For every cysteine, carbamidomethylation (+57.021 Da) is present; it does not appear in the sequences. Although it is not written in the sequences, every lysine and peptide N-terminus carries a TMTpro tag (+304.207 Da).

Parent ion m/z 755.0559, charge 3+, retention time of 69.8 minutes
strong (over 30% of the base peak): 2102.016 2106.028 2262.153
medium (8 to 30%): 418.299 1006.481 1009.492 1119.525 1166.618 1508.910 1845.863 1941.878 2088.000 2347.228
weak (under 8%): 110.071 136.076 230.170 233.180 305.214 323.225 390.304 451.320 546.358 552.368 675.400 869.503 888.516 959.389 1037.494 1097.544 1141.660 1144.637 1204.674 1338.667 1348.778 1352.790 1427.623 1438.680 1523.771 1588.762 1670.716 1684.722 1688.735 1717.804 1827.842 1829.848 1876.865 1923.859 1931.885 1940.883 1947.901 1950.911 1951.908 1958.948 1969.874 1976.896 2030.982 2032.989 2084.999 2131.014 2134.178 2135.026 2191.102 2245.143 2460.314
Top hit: IQESYGDVYGICTK plus a sodium ion in place of a proton (+21.982 Da), site not determined
Posterior probability: 0.40
Fragment annotation:
mz,ion
451.320,y1+
552.368,y2+
1144.637,y7+
1338.667,y9+
1588.762,y11+
1717.804,y12+
1845.863,y13+
418.299,b1+
546.358,b2+
675.400,b3+
1119.525,b7+
1438.680,b10+
1827.842,y13-H2O+
390.304,a1+
136.076,immonium Y
305.214,whole tag

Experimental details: Sample organism: Rattus norvegicus. The sample: material: hippocampus; time: aged (70 weeks old at start); tmt mix: ethanol gavage and water gavage rats; fraction: 2. Digestion protease: trypsin. The mass spectrometer used for acquisition was Q Exactive HF.